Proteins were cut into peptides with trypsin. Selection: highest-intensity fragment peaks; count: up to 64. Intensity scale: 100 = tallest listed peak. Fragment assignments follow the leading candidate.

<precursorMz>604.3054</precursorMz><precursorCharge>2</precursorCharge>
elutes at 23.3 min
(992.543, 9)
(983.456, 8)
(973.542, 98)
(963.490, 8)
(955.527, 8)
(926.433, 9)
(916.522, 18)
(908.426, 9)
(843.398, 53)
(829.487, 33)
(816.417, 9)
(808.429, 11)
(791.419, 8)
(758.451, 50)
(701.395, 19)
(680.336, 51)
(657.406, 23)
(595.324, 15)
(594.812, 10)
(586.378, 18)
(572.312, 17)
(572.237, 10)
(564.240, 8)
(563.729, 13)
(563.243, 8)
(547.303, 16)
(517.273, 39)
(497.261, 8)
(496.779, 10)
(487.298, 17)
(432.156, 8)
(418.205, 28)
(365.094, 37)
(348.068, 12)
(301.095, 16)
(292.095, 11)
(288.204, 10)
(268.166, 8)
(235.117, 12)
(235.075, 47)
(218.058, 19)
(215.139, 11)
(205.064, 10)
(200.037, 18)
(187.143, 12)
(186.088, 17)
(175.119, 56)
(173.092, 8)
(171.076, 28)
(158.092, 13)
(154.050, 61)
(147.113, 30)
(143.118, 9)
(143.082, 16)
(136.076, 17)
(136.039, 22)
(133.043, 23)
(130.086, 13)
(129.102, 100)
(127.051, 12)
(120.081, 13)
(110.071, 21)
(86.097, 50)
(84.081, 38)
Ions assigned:
- y1, 175.119
- y4, 487.298
- y6, 657.406
- y7, 758.451
- y8, 829.487
- y9, 916.522
- y10, 973.542
- b2, 235.075
- b3, 292.095
- y1-NH3, 158.092
- y10-H2O, 955.527
- b2-CH4SO, 171.076
- b5-H2O, 432.156
- precursor-CH4SO^2, 572.312
Top candidate: SM[Oxidation]GSATAVNVVR (confidence 90%)
Mods: oxidation on M2
Formula: C48H86N16O18S
Theoretical neutral mass: 1206.6027 Da
Mass error: -5.3 ppm
Probably mixed in: C[Carbamidomethyl]GM[Oxidation]YYVNER (2+, m/z 604.25): b2 218.058, b3 365.094, y3 418.205, y4 517.273, y5 680.336, y6 843.398